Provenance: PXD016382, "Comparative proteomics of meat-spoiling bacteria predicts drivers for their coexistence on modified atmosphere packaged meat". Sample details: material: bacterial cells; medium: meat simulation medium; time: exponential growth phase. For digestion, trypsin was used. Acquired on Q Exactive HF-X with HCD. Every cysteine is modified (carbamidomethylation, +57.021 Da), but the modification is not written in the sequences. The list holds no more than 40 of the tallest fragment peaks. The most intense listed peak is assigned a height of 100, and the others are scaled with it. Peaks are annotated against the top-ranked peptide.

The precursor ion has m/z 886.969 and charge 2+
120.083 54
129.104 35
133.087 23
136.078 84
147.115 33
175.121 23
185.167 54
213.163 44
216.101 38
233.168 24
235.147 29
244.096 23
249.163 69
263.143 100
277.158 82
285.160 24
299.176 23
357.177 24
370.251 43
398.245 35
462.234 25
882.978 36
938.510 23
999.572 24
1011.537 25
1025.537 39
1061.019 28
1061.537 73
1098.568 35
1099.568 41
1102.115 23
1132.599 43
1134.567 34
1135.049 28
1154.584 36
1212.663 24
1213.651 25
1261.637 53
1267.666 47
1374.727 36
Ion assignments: y1+ +K at 147.115 | y9+ at 938.510 | y10+ +S at 1025.537 | y11+ +E at 1154.584 | y12+ +L at 1267.666 | b2+ +VY at 263.143 | y1-H2O+ at 129.104 | a2+ at 235.147 | int(LNA) at 299.176 | int(VLNA) at 398.245 | imm Y at 136.078
Sequences that fit:
1. VYSGVLESGSYVLNASK - 0.90
Chemical formula: C79H125N19O27; Theoretical neutral mass: 1771.8992 Da; Matched intensity: 31%; Cleavages seen: 6 of 16; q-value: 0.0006